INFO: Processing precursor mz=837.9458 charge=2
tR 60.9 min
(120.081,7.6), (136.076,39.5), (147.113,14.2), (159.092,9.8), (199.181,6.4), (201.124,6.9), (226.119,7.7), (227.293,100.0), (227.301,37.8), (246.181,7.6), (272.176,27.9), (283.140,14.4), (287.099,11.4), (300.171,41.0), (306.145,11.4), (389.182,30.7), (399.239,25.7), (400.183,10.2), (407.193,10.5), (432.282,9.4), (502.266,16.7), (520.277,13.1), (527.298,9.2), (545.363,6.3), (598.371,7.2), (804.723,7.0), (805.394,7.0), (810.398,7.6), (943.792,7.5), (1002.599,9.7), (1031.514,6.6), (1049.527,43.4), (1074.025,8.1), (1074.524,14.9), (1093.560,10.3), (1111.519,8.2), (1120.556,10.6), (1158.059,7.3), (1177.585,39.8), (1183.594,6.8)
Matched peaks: 147.113 (y1), 1049.527 (y9), 1120.556 (y10), 1177.585 (y11), 300.171 (b2), 399.239 (b3), 1031.514 (y9-H2O), 272.176 (a2), 226.119 (int. GAP), 136.076 (Y immonium), 159.092 (W immonium)
Sequence: WLVVGAPLETNGYQK (highly likely, 90%)
PTMs: none
Molecular formula: C78H119N19O22
Calculated monoisotopic mass: 1673.8777 Da
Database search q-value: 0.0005
Protein match: Integrin alpha-11 (ITGA11, Q9UKX5)
Organism: Homo sapiens
Precursor neutral mass: 1673.877 Da

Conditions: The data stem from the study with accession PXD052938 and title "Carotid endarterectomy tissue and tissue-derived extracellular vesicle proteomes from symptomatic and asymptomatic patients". Organism(s): Homo sapiens. enzyme=trypsin. These are HCD spectra acquired on Orbitrap Exploris 480.